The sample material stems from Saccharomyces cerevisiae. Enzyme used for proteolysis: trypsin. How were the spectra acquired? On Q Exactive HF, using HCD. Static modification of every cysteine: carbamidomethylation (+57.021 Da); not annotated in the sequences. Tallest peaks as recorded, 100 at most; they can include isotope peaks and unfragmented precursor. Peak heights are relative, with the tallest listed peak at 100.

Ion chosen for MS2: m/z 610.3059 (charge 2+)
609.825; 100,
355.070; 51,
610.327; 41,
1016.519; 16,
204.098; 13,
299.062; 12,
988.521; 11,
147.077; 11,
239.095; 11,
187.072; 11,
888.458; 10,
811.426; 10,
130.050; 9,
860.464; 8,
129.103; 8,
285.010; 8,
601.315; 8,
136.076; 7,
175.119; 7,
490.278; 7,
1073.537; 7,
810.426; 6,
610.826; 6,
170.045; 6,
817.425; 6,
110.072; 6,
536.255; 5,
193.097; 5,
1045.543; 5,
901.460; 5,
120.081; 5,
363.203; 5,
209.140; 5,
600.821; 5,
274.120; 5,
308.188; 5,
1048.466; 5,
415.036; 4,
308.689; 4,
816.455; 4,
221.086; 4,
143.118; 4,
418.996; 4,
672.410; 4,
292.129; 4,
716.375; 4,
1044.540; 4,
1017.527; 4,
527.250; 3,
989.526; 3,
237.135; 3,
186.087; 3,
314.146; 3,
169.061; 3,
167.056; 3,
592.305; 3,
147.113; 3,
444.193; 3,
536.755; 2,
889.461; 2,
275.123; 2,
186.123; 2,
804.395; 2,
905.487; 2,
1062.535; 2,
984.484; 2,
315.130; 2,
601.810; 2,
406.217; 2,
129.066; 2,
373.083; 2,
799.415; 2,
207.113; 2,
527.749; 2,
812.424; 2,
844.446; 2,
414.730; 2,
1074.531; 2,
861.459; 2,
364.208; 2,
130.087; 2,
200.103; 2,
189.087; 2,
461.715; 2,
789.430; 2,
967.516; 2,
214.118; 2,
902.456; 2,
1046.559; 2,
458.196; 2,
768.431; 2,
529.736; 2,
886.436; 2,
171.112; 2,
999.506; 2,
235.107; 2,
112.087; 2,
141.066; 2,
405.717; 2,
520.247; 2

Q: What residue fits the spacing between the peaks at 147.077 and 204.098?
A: Spacing 57.021 -> glycine (G), residue mass 57.021.

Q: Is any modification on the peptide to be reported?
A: No, nothing to report.

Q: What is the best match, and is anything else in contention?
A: GYLRPETAQGQ
Certainty: 0.99

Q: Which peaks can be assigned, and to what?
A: 147.077 = y1; 204.098 = y2; 886.436 = y8; 490.278 = b4; 716.375 = b6; 817.425 = b7; 888.458 = b8; 1016.519 = b9; 1073.537 = b10; 129.066 = y1-18; 130.050 = y1-17; 186.087 = y2-18; 187.072 = y2-17; 314.146 = y3-18; 315.130 = y3-17; 799.415 = b7-18; 193.097 = a2; 789.430 = a7; 860.464 = a8; 988.521 = a9; 1045.543 = a10; 527.250 = PETAQ internal; 112.087 = imm(R-17); 136.076 = imm(Y); 889.461 = b8 iso1; 989.526 = a9 iso1; 1017.527 = b9 iso1; 1074.531 = b10 iso1

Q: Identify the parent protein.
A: Glycine--tRNA ligase 1, mitochondrial (GRS1, P38088), residues 246 to 256.

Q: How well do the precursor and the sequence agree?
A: The theoretical value, m/z 610.3069, yields a relative error of -1.7 ppm.

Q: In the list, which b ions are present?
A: b4, b6, b7, b8, b9 and b10.

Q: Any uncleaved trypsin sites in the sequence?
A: There are none.